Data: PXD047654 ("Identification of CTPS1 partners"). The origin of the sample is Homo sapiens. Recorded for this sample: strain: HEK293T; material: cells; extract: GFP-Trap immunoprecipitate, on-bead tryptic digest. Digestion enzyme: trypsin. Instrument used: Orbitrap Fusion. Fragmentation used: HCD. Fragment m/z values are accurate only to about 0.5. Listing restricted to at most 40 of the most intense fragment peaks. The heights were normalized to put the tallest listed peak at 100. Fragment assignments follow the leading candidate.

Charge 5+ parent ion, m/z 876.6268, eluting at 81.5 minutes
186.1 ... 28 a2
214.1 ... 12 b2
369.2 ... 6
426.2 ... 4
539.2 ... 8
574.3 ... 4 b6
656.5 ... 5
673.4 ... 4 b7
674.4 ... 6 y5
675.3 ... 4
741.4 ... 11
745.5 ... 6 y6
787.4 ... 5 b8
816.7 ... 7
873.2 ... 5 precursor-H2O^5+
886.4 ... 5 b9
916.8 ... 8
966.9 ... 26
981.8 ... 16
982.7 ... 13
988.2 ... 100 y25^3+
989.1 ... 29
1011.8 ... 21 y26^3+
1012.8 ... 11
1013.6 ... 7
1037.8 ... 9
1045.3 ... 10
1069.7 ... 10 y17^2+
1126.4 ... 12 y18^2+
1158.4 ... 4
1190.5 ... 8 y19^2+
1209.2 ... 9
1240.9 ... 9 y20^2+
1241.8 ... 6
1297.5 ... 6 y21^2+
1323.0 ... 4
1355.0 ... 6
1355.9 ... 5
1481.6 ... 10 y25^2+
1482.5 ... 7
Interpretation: NVSTGDVNVEM[Oxidation]NAAPGVDLTQLLNNM[Oxidation]RSQYEQLAEQNRK
Confidence in the match: fairly high
Molecular formula: C180H296N56O67S2 | Matched intensity: 54% | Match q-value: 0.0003 | From protein: Keratin, type I cytoskeletal 10 (KRT10, P13645) | Location: 296-334 | Species: Homo sapiens | Measured neutral mass: 4378.098 Da | Residues the ladder does not order: N1-V2, S3-D6, E10-A13, P15-D18, L23-L33, E35-K39